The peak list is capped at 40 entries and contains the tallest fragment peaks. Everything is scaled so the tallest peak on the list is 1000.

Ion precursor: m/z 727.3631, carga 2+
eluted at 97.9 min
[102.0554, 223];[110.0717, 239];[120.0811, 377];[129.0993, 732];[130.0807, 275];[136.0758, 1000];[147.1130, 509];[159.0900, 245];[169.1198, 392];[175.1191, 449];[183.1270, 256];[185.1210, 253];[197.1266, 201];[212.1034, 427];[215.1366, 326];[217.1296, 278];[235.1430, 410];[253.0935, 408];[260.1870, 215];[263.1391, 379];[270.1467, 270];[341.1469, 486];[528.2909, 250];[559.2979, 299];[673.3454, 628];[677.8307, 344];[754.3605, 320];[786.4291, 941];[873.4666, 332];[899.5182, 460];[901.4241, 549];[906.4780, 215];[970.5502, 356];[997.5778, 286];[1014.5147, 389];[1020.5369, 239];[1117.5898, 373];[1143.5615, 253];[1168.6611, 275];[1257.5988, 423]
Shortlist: {"VPNELFYDSELK": "very strong"}
Modified residues: none | Precursor mass error: -1.4 ppm | Matched intensity: 33% | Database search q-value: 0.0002 | Taxon: Gallus gallus | Neutral mass: 1452.712 Da | Residues the ladder does not order: Y7-L11
What each peak is: 102.0554 [immonium E] | 120.0811 [immonium F] | 136.0758 [immonium Y] | 147.1130 [y1] | 197.1266 [b2] | 341.1469 [internal PNE] | 677.8307 [y11^2+] | 754.3605 [y6] | 901.4241 [y7] | 1014.5147 [y8] | 1143.5615 [y9] | 1257.5988 [y10]

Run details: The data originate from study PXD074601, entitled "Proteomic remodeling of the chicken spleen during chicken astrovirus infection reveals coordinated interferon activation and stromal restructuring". Species of origin: Gallus gallus. Sample conditions: strain: specific-pathogen-free White Leghorn; material: spleen; time: 4 days post-infection. Digest: trypsin. The measurements were made on Q Exactive.